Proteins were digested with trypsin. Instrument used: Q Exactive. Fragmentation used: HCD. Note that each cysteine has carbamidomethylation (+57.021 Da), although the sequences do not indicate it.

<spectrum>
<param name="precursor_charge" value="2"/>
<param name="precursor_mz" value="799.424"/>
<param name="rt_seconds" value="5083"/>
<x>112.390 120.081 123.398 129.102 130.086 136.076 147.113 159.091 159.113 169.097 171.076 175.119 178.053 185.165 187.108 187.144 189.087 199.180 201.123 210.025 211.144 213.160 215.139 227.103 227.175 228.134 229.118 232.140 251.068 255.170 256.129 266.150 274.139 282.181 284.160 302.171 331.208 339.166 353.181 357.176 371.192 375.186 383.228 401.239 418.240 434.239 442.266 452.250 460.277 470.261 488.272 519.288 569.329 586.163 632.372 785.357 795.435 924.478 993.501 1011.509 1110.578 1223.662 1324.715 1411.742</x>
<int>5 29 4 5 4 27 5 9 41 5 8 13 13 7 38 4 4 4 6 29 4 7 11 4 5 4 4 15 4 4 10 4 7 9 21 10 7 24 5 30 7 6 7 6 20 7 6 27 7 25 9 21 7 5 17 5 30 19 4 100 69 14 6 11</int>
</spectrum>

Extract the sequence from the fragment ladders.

From precursor m/z 799.424 and charge 2+, the neutral mass comes to 1596.833 Da.

y ions, from the C-terminus, starting at water plus a proton (19.018):
y1 175.119: +156.101 = R
y2 232.140: +57.021 = G
y3 331.208: +99.068 = V
y4 418.240: +87.032 = S
y5 519.288: +101.048 = T
y6 632.372: +113.084 = L/I
y7 795.435: +163.063 = Y
y8 924.478: +129.043 = E
y9 1011.509: +87.031 = S
y10 1110.578: +99.069 = V
y11 1223.662: +113.084 = L/I
y12 1324.715: +101.053 = T
y13 1411.742: +87.027 = S
Subtract the last y ion from the whole peptide (MH+): 186.10 = possibly W, or S + V (order not shown)

From a start of one proton (1.007), the b ions read from the N-terminal end:
b2 187.108: +186.101 = possibly S + V (order not shown)
b3 274.139: +87.031 = S
b4 375.186: +101.047 = T
b5 488.272: +113.086 = L/I

Reading, N- to C-terminus: <186.101>STLVSEYLTSVGR (unresolved stretches are given as masses). Leu and Ile weigh the same, so both are written L.

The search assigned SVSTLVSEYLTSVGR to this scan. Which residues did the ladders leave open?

186.101 Da is SV, whose residues add up to 186.100.
Total: 1596.836 Da calculated, 1596.833 Da from the precursor.

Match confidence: 99%
Peak labels: y9 at 1011.509, y10 at 1110.578, a2 at 159.113, b2 at 187.108, b4-H2O at 357.176, y7 at 795.435, imm(Y) at 136.076, b5-H2O at 470.261, int. STL-H2O at 284.160, y5 at 519.288, y4 at 418.240, y8 at 924.478, y6 at 632.372, y2 at 232.140, y11 at 1223.662, y1 at 175.119, y13 at 1411.742, int. TL at 215.139, int. STL at 302.171, b3-H2O at 256.129, b5 at 488.272, int. ST-H2O at 171.076, y3 at 331.208, int. LV-CO at 185.165, b3 at 274.139, a5 at 460.277, b6-H2O at 569.329, int. LV at 213.160, b4 at 375.186, int. VSTL at 401.239, y12 at 1324.715, b2-H2O at 169.097, int. TL-CO at 187.144, int. ST at 189.087, y9-H2O at 993.501